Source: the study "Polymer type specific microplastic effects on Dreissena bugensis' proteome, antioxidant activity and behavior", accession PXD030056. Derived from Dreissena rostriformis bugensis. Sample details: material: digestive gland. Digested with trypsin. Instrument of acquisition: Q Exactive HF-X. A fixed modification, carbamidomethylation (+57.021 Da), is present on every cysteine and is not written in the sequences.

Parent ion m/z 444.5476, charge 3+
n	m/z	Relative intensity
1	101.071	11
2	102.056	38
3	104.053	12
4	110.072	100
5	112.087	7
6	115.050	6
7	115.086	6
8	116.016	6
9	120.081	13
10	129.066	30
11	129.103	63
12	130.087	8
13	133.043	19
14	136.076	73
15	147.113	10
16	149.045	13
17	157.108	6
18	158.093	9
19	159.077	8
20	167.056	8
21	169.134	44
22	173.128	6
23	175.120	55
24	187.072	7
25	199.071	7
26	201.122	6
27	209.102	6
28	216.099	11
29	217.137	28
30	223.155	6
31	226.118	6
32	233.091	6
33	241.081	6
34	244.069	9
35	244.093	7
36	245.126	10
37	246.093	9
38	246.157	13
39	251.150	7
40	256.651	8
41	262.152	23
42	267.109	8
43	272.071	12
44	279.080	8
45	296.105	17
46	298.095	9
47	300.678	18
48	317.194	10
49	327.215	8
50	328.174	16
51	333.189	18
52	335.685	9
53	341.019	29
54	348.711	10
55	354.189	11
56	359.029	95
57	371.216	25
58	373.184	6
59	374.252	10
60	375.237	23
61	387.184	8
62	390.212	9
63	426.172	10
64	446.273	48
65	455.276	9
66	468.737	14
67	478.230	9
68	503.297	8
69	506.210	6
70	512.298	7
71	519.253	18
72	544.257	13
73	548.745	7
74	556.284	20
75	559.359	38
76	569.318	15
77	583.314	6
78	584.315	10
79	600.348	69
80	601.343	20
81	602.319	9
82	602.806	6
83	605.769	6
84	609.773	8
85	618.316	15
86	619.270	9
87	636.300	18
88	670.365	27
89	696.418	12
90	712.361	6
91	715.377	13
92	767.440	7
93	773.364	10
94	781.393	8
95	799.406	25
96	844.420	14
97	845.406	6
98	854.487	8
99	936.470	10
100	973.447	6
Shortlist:
1) IMNEEDPEKAR (very strong, 99%)
PTMs: none
Intensity explained: 20%
Bonds covered: 9 of 10
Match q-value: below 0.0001
From protein: PAT complex subunit CCDC47 (DPMN_149564, A0A9D4FBZ4)
Location: 479-489
Stretches of unproven order: N3-E4
Peaks accounted for:
- 102.056: imm(E)
- 104.053: imm(M)
- 112.087: imm(R-NH3)
- 157.108: y1-H2O
- 158.093: y1-NH3
- 175.120: y1
- 217.137: a2
- 246.157: y2
- 300.678: y5 2+
- 374.252: y3
- 478.230: y8-H2O 2+
- 503.297: y4
- 544.257: y9 2+
- 600.348: y5
- 609.773: y10 2+
- 715.377: y6
- 844.420: y7
Likely co-fragmented peptide: RGGGDIECYNCHETGHISR (5+), giving y2 262.152, b4 328.174, y3 375.237, y4 512.298, b6 556.284, y5 569.318, y6 670.365, y7 799.406, y8 936.470